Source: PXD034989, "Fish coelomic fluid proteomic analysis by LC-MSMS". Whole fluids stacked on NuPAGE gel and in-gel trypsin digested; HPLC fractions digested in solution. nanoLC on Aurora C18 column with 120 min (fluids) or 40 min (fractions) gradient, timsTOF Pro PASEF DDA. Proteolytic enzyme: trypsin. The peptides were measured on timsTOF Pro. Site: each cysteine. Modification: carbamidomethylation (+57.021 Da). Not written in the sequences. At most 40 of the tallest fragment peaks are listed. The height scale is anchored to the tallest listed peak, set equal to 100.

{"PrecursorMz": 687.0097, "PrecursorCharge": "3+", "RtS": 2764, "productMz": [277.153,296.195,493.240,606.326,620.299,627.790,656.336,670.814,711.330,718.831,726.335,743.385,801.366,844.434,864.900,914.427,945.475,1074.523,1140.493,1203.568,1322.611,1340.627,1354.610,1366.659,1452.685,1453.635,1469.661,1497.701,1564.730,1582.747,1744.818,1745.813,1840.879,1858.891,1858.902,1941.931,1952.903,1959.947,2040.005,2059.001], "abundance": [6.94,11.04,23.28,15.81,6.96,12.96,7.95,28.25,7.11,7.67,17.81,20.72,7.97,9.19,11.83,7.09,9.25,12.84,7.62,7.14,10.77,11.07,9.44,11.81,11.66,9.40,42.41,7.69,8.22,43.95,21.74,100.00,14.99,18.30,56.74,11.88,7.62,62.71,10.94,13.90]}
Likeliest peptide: VTLYLEHEETTHLMSQK
How sure: 99%
Chemical formula: C90H143N23O30S; Theoretical neutral mass: 2058.0092 Da; Mass error: -0.9 ppm; Bonds covered: 13 of 16; Measured neutral mass: 2058.007 Da; Order not shown by the fragments: M14-K17
Labelled peaks: 493.240: y4, 606.326: y5, 743.385: y6, 844.434: y7, 945.475: y8, 1074.523: y9, 1203.568: y10, 1340.627: y11, 670.814: y11++, 1469.661: y12, 1582.747: y13, 1745.813: y14, 1858.902: y15, 1959.947: y16, 1322.611: y11-H2O, 726.335: y12-H2O++, 1564.730: y13-H2O, 864.900: y14-NH3++, 1840.879: y15-H2O, 1941.931: y16-H2O, 296.195: b3-H2O, 2059.001: prec, 277.153: internal-LY